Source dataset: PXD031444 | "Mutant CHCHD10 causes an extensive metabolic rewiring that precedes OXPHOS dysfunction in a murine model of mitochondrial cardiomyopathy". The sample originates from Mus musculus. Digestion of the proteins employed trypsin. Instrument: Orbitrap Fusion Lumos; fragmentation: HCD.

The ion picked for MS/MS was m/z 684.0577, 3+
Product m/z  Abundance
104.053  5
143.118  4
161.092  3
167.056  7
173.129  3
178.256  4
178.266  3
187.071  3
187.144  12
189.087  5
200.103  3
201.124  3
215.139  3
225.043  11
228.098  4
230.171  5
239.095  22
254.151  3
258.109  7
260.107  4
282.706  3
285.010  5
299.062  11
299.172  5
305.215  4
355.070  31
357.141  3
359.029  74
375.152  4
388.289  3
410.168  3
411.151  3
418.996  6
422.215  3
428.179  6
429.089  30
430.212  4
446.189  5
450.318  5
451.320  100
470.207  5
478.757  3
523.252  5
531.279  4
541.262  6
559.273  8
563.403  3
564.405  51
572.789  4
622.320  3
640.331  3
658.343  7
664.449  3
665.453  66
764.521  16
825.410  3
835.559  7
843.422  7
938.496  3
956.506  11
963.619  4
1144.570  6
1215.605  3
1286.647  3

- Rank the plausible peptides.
  STGEALVQGLMGAAVTLK[TMTpro]
How sure: 99%

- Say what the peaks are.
  451.320 y1 | 564.405 y2 | 282.706 y2(2+) | 665.453 y3 | 764.521 y4 | 835.559 y5 | 963.619 y7 | 189.087 b2 | 375.152 b4 | 446.189 b5 | 559.273 b6 | 658.343 b7 | 843.422 b9 | 956.506 b10 | 1144.570 b12 | 1215.605 b13 | 1286.647 b14 | 228.098 b3-H2O | 357.141 b4-H2O | 428.179 b5-H2O | 541.262 b6-H2O | 640.331 b7-H2O | 825.410 b9-H2O | 938.496 b10-H2O | 161.092 a2 | 531.279 a6 | 173.129 int. VT-CO | 187.071 int. GE | 187.144 int. TL-CO | 200.103 int. GAA | 201.124 int. VT | 215.139 int. TL | 258.109 int. GEA | 260.107 int. MGA | 299.172 int. QGL | 430.212 int. QGLM | 104.053 imm(M) | 305.215 whole tag

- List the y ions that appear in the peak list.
  y1, y2, y3, y4, y5 and y7.